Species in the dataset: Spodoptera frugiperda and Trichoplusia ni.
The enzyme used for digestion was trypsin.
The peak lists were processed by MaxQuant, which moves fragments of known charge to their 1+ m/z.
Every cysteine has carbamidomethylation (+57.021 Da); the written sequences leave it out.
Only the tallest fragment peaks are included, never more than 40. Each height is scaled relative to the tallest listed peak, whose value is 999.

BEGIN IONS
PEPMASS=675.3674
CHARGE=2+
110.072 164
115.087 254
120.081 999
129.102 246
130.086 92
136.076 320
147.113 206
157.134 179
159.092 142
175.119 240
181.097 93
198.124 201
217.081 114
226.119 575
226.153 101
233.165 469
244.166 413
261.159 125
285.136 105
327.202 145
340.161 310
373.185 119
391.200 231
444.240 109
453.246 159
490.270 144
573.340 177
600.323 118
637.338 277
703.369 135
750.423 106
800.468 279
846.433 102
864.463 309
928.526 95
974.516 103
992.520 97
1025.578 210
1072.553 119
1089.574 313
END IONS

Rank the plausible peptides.
IFPQNIFVM[Oxidation]PK
Estimated confidence: almost certain
Could also be: none

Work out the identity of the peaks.
120.081 (F immonium) | 226.119 (int PQ) | 233.165 (a2) | 244.166 (y2) | 1089.574 (y9) | 340.161 (int PQN) | 864.463 (y7) | 800.468 (y7-CH4SO) | 637.338 (y5) | 129.102 (y1-H2O) | 391.200 (y3) | 1025.578 (y9-CH4SO) | 147.113 (y1) | 198.124 (int PQ-CO) | 573.340 (y5-CH4SO) | 453.246 (int PQNI) | 327.202 (y3-CH4SO) | 490.270 (y4) | 261.159 (b2) | 1072.553 (y9-NH3) | 373.185 (int FPQ) | 750.423 (y6) | 992.520 (y8) | 928.526 (y8-CH4SO) | 130.086 (y1-NH3)

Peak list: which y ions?
y1, y2, y3, y4, y5, y6, y7, y8 and y9.

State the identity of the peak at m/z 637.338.
m/z 637.338 is y5: the last 5 residues (FVMPK), charge 1+.

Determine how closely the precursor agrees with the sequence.
A theoretical m/z of 675.3679 puts the error at -0.8 ppm.